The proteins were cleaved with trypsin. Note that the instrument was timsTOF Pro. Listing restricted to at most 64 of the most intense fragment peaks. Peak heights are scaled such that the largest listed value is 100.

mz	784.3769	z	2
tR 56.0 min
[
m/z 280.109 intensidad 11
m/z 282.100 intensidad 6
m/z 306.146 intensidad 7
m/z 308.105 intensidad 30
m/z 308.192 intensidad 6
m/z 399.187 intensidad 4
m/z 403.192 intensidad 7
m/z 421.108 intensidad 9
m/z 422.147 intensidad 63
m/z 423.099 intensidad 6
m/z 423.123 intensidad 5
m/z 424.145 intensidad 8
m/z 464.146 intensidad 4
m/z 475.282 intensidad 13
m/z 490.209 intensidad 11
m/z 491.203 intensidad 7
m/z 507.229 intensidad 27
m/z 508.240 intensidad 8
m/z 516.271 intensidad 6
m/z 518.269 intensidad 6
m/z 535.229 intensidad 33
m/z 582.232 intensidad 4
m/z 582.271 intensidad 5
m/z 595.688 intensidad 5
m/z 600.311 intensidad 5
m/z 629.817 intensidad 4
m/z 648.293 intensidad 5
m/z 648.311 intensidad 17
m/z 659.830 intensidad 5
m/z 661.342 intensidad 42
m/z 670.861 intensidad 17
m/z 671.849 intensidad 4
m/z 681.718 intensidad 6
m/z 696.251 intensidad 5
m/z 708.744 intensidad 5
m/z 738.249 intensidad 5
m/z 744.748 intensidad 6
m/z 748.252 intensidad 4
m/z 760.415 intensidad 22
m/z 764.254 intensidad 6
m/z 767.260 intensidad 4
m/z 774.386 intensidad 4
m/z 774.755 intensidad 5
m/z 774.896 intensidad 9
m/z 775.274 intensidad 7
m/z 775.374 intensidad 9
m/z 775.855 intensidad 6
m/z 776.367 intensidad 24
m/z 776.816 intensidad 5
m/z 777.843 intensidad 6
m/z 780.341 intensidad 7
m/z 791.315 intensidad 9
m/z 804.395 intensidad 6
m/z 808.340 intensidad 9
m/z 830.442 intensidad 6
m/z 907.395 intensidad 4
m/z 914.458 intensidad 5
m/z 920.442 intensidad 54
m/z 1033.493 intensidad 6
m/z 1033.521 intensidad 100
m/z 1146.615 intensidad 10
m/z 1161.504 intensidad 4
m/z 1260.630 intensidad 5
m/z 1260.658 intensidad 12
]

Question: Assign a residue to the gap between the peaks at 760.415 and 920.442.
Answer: That is a gap of 160.027, so it matches cysteine (C) with carbamidomethylation (residue mass 160.031).

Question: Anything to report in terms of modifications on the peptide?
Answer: Yes. Modification(s): carbamidomethylation on C1 and carbamidomethylation on C6.

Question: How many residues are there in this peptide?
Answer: Peptide length = 14 residues.

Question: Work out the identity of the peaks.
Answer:
| m/z | ion |
|---|---|
| 475.282 | y5 |
| 661.342 | y7 +GE |
| 760.415 | y8 +V |
| 920.442 | y9 +C[Carbamidomethyl] |
| 1033.521 | y10 +L |
| 1146.615 | y11 +I |
| 1260.658 | y12 +N |
| 308.105 | b2 +C[Carbamidomethyl]F |
| 422.147 | b3 +N |
| 535.229 | b4 +I |
| 648.311 | b5 +L |
| 808.340 | b6 +C[Carbamidomethyl] |
| 907.395 | b7 +V |
| 791.315 | b6-17 |
| 280.109 | a2 |
| 780.341 | a6 |
| 775.374 | prec-18(2+) |
| 775.855 | prec-17(2+) |

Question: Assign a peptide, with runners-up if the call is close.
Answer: C[Carbamidomethyl]FNILC[Carbamidomethyl]VGETGIGK, probability 0.99

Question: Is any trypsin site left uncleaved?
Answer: Missed cleavages: none.

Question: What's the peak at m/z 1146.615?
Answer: The signal at m/z 1146.615 is annotated y11: the last 11 residues (ILCVGETGIGK), charge 1+.